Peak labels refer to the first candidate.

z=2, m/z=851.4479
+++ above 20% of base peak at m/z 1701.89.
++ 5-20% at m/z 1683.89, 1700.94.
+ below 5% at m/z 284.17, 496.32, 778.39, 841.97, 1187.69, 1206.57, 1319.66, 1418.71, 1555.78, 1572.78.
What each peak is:
284.17  y2
496.32  y4
778.39  b14++
1206.57  b11
1319.66  b12
1418.71  b13
1555.78  b14
1701.89  prec
Assignment: YAIANDRDSVTLVHK - 90%
Elemental formula: C74H120N22O24; Theoretical neutral mass: 1700.8846 Da; Precursor mass error: -2.0 ppm; Explained intensity: 81%; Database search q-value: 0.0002; Source protein: Isocitrate dehydrogenase [NADP] (icd, P08200); Precursor neutral mass: 1700.881 Da; Termini: one end was not made by the enzyme

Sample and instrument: Species in the dataset: Saccharomyces cerevisiae and Escherichia coli str. K-12 substr. W3110. Recorded for this sample: extract: newly synthesised protein eluate (amino acid-blocked streptavidin beads). Digestion of the proteins employed trypsin. Mass spectrometer used: Bruker Daltonics timsTOF series.